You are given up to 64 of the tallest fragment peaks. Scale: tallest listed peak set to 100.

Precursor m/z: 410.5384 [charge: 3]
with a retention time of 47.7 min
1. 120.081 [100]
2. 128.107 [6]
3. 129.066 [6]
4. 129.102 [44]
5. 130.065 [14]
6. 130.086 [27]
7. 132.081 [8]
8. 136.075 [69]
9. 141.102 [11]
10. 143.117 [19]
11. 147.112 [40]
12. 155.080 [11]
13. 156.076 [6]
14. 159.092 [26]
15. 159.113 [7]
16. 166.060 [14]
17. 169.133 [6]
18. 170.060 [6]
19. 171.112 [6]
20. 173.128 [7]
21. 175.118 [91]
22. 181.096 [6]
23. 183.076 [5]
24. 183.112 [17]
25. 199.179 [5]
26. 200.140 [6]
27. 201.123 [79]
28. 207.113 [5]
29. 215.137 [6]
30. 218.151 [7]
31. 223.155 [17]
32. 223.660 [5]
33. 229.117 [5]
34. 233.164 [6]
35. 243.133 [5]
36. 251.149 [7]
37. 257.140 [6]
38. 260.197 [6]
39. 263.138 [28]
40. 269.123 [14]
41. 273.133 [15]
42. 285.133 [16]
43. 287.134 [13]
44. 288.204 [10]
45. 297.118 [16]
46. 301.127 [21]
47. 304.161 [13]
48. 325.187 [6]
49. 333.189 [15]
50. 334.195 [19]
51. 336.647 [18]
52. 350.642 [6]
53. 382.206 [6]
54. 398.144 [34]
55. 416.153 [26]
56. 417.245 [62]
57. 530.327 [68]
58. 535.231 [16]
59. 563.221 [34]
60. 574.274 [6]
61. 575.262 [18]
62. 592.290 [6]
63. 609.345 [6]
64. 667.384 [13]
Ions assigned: [(175.118, "y1 +R"), (304.161, "y2 +E"), (417.245, "y3 +L"), (530.327, "y4 +I"), (667.384, "y5 +H"), (334.195, "y5++"), (301.127, "b2 +HY"), (416.153, "b3 +D"), (563.221, "b4 +F"), (350.642, "b5++ +H"), (287.134, "y2-NH3"), (325.187, "y5-H2O++"), (398.144, "b3-H2O"), (273.133, "a2"), (215.137, "LE-CO internal"), (223.155, "HI-CO internal"), (243.133, "LE internal"), (251.149, "HI internal"), (257.140, "FH-CO internal"), (285.133, "FH internal"), (120.081, "imm(F)"), (136.075, "imm(Y)")]
Candidate: HYDFHILER (very strong)
Modifications: none; Molecular formula: C57H80N16O15; Precursor error: -4.5 ppm; Share of listed intensity explained: 53%; Bond coverage: 7 of 8; Observed mass: 1228.593 Da

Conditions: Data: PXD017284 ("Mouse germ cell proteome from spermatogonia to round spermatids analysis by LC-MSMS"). The sample comes from Mus musculus. Conditions of this sample: material: male germ cells; fraction: fraction 2. The proteins underwent trypsin digestion. Instrument: Q Exactive HF; fragmentation: HCD.